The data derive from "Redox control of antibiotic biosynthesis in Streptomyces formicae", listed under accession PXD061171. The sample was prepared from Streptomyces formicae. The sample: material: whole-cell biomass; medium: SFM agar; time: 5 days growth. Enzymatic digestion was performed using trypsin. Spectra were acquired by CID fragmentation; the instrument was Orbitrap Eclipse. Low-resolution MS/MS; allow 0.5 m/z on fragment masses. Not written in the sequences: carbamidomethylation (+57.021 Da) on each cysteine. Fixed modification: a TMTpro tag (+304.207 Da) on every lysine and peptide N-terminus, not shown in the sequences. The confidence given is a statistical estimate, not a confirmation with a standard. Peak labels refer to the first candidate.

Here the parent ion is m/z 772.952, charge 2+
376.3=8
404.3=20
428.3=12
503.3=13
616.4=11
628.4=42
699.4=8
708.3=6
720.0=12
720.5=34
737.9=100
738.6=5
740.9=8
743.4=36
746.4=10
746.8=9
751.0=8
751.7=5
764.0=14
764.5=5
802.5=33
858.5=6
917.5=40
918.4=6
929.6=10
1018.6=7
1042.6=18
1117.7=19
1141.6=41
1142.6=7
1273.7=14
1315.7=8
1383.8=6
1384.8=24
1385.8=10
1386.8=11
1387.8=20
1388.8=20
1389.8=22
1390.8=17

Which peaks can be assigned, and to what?
- 628.4: y6
- 1141.6: y11
- 917.5: b6
- 743.4: y7
- 802.5: b5
- 404.3: b1
- 1117.7: b8
- 1042.6: y10
- 764.0: parent-H2O²⁺
- 503.3: b2
- 428.3: y4
- 616.4: b3
- 929.6: y9
- 376.3: a1
- 1142.6: y11 isotope
- 1018.6: b7
- 918.4: b6 isotope
- 858.5: y8

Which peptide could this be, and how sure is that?
VVLADDTVPVGR, probability 99%

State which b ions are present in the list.
b1, b2, b3, b5, b6, b7 and b8.

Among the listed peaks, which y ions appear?
y4, y6, y7, y8, y9, y10 and y11.

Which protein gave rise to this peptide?
Molybdenum ABC transporter, periplasmic molybdenum-binding protein ModA (KY5_2512c, A0A291Q6W7), residues 150 to 161.

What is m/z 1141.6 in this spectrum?
m/z 1141.6 = y11; the last 11 residues (VLADDTVPVGR), charge 1+.